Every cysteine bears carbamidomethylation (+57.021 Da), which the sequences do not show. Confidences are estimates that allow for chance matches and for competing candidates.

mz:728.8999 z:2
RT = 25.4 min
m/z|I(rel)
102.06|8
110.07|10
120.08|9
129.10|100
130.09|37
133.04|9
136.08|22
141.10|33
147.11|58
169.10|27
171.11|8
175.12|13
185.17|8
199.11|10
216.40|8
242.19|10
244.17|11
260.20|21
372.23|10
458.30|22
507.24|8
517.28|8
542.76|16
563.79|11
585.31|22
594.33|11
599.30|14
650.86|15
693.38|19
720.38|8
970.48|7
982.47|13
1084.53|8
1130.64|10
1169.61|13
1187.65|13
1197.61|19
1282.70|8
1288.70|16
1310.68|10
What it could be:
#1 APTGPFNRENLIK [secure]
Theoretical neutral mass: 1455.7834 Da; Error: +1.3 ppm; Explained intensity: 71%; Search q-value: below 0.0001
Interpreted peaks:
* 102.06 = imm(E)
* 120.08 = imm(F)
* 129.10 = y(1)-H2O
* 130.09 = y(1)-NH3
* 141.10 = a(2)
* 147.11 = y(1)
* 169.10 = b(2)
* 171.11 = internal PT-CO
* 199.11 = internal PT
* 242.19 = y(2)-H2O
* 260.20 = y(2)
* 542.76 = b(10)^2
* 594.33 = y(10)^2
* 599.30 = b(11)^2
* 693.38 = y(12)^2
* 720.38 = p-NH3^2
* 970.48 = b(9)
* 1084.53 = b(10)
* 1130.64 = y(9)
* 1169.61 = a(11)
* 1187.65 = y(10)
* 1197.61 = b(11)
* 1288.70 = y(11)
* 1310.68 = b(12)

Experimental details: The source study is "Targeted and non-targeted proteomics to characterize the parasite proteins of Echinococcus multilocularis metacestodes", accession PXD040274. The sample analysed here came from Echinococcus multilocularis. Sample conditions: material: metacestode vesicle tissue; method: nanoLC C18, Q Exactive, data-dependent label-free. Protease used: trypsin. The experiment used HCD for fragmentation.